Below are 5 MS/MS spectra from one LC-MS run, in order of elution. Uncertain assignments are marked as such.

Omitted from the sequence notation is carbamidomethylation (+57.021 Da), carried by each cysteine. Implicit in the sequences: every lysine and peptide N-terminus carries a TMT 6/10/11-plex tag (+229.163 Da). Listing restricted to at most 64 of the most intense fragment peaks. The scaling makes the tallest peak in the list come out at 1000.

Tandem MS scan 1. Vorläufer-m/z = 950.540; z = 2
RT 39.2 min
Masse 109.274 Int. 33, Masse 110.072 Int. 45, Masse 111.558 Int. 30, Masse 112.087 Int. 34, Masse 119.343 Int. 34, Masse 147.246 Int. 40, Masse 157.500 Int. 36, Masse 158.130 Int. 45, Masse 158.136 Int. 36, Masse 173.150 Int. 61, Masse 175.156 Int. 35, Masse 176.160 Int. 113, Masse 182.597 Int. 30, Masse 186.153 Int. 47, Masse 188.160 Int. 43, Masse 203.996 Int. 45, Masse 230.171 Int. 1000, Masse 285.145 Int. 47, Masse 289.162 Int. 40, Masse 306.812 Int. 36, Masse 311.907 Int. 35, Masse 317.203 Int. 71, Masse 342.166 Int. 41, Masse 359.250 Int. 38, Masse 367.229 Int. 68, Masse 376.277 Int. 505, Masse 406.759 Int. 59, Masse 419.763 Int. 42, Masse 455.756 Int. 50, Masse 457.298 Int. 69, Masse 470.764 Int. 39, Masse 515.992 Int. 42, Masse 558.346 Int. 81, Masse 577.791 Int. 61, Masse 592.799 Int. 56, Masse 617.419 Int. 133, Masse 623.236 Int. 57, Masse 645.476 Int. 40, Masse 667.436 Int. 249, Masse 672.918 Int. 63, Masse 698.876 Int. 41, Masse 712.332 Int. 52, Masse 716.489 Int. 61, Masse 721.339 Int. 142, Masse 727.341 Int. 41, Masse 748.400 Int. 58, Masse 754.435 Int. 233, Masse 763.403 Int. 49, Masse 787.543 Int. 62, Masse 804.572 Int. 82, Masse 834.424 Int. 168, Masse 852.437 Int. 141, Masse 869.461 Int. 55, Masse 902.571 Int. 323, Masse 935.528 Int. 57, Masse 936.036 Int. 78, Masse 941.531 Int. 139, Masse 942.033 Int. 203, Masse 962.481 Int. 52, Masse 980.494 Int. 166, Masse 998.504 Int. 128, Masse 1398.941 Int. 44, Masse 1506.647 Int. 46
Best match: SLKDEDVLQK and a calcium ion in place of two protons (+37.947 Da), position not fixed by the fragments
P(correct): 90%
Observed mass: 1899.065 Da
Fragment matches:
230.171 → whole tag
317.203 → b(1)
359.250 → y(1)-NH3
376.277 → y(1)
592.799 → b(6) 2+
617.419 → y(3)
698.876 → b(8) 2+
716.489 → y(4)
787.543 → b(3)
852.437 → y(5)-NH3
869.461 → y(5)
902.571 → b(4)
941.531 → parent-H2O 2+
942.033 → parent-NH3 2+
980.494 → y(6)-H2O
998.504 → y(6)

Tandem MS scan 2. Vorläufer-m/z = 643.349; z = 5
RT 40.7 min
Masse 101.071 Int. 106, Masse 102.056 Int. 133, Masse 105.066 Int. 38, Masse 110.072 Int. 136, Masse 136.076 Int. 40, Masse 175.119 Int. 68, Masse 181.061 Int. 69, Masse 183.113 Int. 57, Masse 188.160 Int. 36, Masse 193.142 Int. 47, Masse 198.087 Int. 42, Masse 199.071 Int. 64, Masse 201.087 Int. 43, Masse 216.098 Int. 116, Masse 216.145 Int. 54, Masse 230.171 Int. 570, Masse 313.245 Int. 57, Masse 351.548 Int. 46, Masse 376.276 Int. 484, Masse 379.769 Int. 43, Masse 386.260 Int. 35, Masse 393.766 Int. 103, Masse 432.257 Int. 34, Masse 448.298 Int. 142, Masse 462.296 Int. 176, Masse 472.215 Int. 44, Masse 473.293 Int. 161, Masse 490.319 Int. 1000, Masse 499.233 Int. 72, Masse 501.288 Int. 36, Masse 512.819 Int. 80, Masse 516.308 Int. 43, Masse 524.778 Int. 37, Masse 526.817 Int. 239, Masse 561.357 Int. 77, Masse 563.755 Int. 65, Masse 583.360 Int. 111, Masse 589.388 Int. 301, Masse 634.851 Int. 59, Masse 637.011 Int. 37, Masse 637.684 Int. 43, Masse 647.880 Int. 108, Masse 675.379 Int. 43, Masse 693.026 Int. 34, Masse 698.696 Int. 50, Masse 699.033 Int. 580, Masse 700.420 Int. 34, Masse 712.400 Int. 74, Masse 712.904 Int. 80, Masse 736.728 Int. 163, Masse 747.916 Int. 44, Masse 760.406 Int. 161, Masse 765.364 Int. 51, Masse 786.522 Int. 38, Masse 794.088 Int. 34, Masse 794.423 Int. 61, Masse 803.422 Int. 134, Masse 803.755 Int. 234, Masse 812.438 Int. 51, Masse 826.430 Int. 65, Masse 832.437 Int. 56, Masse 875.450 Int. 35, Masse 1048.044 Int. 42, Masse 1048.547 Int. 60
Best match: KAQHELEEAEERADIAESQVNK with an M+1 precursor
P(correct): 95%
Molecular formula: C128[13C]12H230N35[15N]3O47 | Observed mass: 3211.709 Da (M+1 peak)
Fragment matches:
101.071 → Imm-Q
102.056 → Imm-E
110.072 → Imm-H
198.087 → internal SQ-H2O
201.087 → internal EA
216.098 → internal SQ
230.171 → whole tag
351.548 → b(5) 3+
376.276 → y(1)
393.766 → b(3) 2+
432.257 → b(7) 3+
462.296 → b(4) 2+
472.215 → internal ERAD
473.293 → y(2)-NH3
490.319 → y(2)
526.817 → b(5) 2+
583.360 → b(6) 2+
589.388 → y(3)
637.011 → b(12) 3+
647.880 → b(7) 2+
699.033 → b(14) 3+
700.420 → y(4)-NH3
712.400 → b(8) 2+
712.904 → b(8) 2+ iso1
736.728 → b(15) 3+
747.916 → b(9) 2+
760.406 → b(16) 3+
786.522 → b(3)
803.422 → b(17) 3+
803.755 → b(17) 3+ iso1
812.438 → b(10) 2+
832.437 → b(18) 3+
1048.044 → b(14) 2+
1048.547 → b(14) 2+ iso1

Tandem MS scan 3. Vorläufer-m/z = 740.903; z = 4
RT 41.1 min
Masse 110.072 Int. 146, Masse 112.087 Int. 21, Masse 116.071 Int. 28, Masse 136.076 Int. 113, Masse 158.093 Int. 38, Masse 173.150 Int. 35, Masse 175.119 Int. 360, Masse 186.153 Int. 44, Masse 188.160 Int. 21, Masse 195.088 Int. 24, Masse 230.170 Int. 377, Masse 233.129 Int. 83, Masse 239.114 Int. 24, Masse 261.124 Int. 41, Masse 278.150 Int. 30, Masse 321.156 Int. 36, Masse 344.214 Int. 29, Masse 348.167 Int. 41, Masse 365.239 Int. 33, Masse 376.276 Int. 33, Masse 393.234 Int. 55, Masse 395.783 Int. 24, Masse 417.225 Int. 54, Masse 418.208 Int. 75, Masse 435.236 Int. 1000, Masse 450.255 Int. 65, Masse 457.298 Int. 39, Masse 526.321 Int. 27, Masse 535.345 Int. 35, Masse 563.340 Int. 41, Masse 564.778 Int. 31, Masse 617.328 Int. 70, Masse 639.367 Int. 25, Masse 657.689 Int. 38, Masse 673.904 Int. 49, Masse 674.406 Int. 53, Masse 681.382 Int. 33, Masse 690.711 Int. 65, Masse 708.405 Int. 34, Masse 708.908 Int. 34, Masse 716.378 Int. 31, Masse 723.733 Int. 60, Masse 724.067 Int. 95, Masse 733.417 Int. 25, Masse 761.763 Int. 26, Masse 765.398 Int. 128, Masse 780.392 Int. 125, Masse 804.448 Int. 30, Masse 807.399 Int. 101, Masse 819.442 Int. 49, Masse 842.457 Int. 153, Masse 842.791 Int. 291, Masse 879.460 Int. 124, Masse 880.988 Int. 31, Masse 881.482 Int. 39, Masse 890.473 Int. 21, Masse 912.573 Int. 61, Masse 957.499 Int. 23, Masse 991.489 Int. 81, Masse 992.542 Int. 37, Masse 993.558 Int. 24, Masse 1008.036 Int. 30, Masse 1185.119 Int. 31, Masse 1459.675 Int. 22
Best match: YGISDECKSDKVVIQDPYR with an M+1 precursor
P(correct): 99%
Molecular formula: C122[13C]12H214N29[15N]3O40S | Observed mass: 2959.583 Da (M+1 peak)
Fragment matches:
112.087 → Imm-R-NH3
136.076 → Imm-Y
158.093 → y(1)-NH3
175.119 → y(1)
230.170 → whole tag
233.129 → internal PY-CO
261.124 → internal PY
321.156 → y(2)-NH3
365.239 → a(1)
393.234 → b(1)
417.225 → y(3)-H2O
418.208 → y(3)-NH3
435.236 → y(3)
450.255 → b(2)
535.345 → a(3)
563.340 → b(3)
657.689 → b(11) 3+
673.904 → y(9) 2+
674.406 → y(9) 2+ iso1
690.711 → b(12) 3+
723.733 → b(13) 3+
724.067 → b(13) 3+ iso1
765.398 → b(5)
807.399 → b(10) 2+
842.457 → b(16) 3+
842.791 → b(16) 3+ iso1
890.473 → y(7)

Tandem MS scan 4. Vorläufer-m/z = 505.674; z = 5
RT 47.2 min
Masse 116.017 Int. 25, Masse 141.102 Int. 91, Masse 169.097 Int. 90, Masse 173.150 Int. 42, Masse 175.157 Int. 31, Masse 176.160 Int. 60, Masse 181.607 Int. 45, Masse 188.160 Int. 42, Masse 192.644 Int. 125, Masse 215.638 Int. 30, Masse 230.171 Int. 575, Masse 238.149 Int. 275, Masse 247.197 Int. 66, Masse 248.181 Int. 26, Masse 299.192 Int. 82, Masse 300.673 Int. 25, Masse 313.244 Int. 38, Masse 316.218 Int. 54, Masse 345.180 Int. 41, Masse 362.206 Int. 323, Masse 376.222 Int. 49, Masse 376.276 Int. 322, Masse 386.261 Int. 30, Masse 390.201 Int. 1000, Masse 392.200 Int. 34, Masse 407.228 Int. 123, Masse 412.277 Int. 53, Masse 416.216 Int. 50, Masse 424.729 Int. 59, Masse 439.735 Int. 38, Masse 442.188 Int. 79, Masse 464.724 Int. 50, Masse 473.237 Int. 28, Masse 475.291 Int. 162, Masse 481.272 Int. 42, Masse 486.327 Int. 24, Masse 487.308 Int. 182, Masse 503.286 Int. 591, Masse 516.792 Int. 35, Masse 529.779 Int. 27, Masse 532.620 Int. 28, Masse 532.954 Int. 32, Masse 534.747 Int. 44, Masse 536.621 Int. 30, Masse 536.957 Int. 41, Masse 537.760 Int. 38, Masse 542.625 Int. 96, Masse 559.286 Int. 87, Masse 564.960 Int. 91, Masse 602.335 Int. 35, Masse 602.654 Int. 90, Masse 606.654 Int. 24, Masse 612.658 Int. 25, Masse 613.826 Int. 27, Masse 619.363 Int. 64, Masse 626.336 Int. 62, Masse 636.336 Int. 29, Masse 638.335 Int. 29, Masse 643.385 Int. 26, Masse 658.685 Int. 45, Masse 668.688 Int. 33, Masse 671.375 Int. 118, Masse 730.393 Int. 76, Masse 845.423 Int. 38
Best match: CIPALDSLKPANEDQK + a calcium ion in place of two protons (+37.947 Da) (site open)
P(correct): 40%
Other possibilities: another sequence or form (prob. 60%)
Observed mass: 2523.334 Da
Fragment matches:
141.102 → internal PA-CO
169.097 → internal PA
230.171 → whole tag
362.206 → a(1)
376.276 → y(1)
390.201 → b(1)
442.188 → y(5)-NH3 2+
475.291 → a(2)
486.327 → y(2)-H2O
487.308 → y(2)-NH3
503.286 → b(2)
534.747 → y(7) 2+
542.625 → y(10) 3+
602.335 → y(3)-NH3
619.363 → y(3)
643.385 → a(4)
671.375 → b(4)

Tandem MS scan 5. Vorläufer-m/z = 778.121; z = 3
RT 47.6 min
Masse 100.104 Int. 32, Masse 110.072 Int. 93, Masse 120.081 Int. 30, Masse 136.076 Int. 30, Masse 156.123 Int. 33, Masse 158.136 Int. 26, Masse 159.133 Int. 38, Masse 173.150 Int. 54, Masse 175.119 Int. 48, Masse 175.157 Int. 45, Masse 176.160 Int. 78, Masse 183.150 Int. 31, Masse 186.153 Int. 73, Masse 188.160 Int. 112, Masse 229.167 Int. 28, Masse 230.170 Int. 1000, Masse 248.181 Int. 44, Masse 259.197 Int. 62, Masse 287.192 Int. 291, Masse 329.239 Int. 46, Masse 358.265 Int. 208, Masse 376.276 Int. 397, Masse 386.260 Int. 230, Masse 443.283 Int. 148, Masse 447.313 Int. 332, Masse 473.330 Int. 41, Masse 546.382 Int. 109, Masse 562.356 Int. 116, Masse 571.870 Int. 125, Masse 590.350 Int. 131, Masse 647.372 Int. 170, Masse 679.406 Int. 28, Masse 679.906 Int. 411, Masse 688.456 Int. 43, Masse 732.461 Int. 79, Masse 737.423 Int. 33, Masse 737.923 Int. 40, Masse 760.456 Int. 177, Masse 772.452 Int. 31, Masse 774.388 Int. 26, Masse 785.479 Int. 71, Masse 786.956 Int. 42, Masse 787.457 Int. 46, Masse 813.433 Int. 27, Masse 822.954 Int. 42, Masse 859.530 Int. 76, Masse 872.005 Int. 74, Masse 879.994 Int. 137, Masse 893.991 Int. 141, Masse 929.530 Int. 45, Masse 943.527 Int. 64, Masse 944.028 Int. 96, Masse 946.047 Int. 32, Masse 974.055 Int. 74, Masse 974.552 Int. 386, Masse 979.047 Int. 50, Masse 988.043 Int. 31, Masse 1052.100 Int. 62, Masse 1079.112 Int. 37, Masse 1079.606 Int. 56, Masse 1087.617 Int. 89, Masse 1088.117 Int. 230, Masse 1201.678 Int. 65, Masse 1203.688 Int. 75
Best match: GVGFGLVDSEKD[Dehydrated]AAVAK
P(correct): 90%
Molecular formula: C97[13C]12H177N22[15N]3O30 | Observed mass: 2331.341 Da
Fragment matches:
120.081 → Imm-F
230.170 → whole tag
259.197 → a(1)
287.192 → b(1)
358.265 → a(2)
376.276 → y(1)
386.260 → b(2)
443.283 → b(3)
447.313 → y(2)
546.382 → y(3)
562.356 → a(4)
571.870 → y(7) 2+
590.350 → b(4)
647.372 → b(5)
679.906 → y(9) 2+
688.456 → y(5)
732.461 → a(6)
737.423 → y(10) 2+
737.923 → y(10) 2+ iso1
760.456 → b(6)
772.452 → parent-NH3 3+
785.479 → y(6)
786.956 → y(11) 2+
787.457 → y(11) 2+ iso1
822.954 → b(12) 2+
859.530 → b(7)
872.005 → y(13) 2+
893.991 → b(14) 2+
943.527 → b(15) 2+
944.028 → b(15) 2+ iso1
974.055 → y(15) 2+
974.552 → b(8)
979.047 → b(16) 2+

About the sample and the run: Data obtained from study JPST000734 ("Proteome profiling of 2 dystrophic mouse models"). Derived from Mus musculus. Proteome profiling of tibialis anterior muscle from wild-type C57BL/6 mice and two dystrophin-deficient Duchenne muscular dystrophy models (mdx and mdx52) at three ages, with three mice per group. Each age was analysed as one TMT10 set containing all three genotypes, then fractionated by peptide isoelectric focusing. Conditions of this sample: strain: C57BL/6 background; material: tibialis anterior muscle; health: mixed: healthy and Duchenne muscular dystrophy models; time: 16 weeks of age; multiplexed genotypes: wild type, mdx, mdx52 (3 mice each); fraction: IEF fraction 57. Protease for the digest: trypsin. MS/MS on Q Exactive, fragmentation by HCD.